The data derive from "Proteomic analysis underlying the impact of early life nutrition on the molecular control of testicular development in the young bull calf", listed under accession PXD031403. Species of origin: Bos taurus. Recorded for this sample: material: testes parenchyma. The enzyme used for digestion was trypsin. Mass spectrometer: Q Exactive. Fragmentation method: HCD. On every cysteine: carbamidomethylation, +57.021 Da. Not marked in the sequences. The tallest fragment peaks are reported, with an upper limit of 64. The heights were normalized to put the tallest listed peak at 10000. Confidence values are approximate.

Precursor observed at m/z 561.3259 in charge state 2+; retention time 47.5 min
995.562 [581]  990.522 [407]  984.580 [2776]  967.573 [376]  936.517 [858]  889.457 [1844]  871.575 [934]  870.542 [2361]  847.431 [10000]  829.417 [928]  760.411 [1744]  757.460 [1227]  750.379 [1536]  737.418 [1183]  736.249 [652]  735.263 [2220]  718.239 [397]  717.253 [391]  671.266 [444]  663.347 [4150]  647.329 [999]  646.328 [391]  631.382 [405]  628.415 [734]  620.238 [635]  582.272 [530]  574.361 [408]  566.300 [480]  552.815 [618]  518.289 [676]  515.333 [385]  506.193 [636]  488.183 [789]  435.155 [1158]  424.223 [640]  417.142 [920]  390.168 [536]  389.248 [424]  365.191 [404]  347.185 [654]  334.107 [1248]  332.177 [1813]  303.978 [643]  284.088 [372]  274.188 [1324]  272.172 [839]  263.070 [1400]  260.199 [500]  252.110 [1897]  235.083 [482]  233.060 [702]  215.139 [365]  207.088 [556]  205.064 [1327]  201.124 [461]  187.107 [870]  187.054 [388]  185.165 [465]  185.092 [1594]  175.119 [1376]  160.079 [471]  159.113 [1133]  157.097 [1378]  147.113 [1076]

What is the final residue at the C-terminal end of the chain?
Residue: arginine (R).

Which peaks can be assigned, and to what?
175.12 (y1); 235.08 (b2-NH3); 252.11 (b2); 347.19 (b3-H2O); 365.19 (b3); 515.33 (y4); 552.82 (p-NH3^2+); 628.42 (y5); 757.46 (y6); 870.54 (y7); 984.58 (y8)

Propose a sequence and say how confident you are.
HNLEIVIQR (85%) or HNLEVLIQR (15%)
More than one peptide fits the precursor and some of the fragments.

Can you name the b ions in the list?
b2 and b3.

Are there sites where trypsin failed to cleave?
There are none.

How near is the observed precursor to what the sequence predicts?
Referenced to the computed m/z of 561.3249, the error is +1.7 ppm.

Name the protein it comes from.
MHC class II antigen (BoLA-DQA, A0A8T9EC34), residues 94 to 102; number of other genes with the same peptide: 3.